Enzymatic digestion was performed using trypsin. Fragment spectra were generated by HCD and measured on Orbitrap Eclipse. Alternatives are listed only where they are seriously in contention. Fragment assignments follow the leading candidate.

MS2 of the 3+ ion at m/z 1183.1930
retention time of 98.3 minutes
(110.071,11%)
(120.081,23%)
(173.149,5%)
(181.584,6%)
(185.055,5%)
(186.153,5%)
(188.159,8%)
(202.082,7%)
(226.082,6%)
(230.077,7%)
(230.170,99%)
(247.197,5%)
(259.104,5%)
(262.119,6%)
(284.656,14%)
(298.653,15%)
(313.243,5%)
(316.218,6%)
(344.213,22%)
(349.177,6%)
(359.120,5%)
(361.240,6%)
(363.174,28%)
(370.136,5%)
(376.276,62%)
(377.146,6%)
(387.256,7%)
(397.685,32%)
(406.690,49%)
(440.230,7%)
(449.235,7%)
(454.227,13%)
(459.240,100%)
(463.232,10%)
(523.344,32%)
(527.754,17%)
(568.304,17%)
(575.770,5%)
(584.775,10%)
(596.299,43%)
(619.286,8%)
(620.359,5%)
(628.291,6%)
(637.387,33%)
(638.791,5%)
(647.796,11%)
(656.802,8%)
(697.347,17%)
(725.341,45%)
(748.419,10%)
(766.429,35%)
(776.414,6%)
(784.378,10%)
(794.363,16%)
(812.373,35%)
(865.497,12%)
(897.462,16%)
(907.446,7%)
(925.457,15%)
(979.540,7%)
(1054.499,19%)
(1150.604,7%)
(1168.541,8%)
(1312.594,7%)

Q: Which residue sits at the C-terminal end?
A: Lysine, K.

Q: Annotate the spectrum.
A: 376.276 -> y1, 523.344 -> y2, 637.387 -> y3, 766.429 -> y4, 865.497 -> y5, 979.540 -> y6, 1150.604 -> y8, 344.213 -> b1, 459.240 -> b2, 596.299 -> b3, 298.653 -> b3 2+, 725.341 -> b4, 363.174 -> b4 2+, 812.373 -> b5, 406.690 -> b5 2+, 925.457 -> b6, 463.232 -> b6 2+, 1054.499 -> b7, 527.754 -> b7 2+, 1168.541 -> b8, 584.775 -> b8 2+, 628.291 -> b9 2+, 1312.594 -> b10, 656.802 -> b10 2+, 620.359 -> y3-NH3, 748.419 -> y4-H2O, 794.363 -> b5-H2O, 397.685 -> b5-H2O 2+, 907.446 -> b6-H2O, 454.227 -> b6-H2O 2+, 575.770 -> b8-H2O 2+, 619.286 -> b9-H2O 2+, 647.796 -> b10-H2O 2+, 316.218 -> a1, 568.304 -> a3, 697.347 -> a4, 784.378 -> a5, 897.462 -> a6, 202.082 -> internal NS, 230.077 -> internal ND, 259.104 -> internal NSG, 262.119 -> internal FN, 359.120 -> internal NDE, 377.146 -> internal FND, 110.071 -> H immonium, 120.081 -> F immonium, 230.170 -> whole tag

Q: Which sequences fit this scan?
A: [TMT6plex]-NDHESLENSGLFNDENAS[Phospho]DGNNVENFK[TMT6plex]
ID confidence: probable, 85%
Close rivals: [TMT6plex]-NDHESLENS[Phospho]GLFNDENASDGNNVENFK[TMT6plex] (outside chance, 15%)

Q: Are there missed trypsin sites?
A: No missed sites.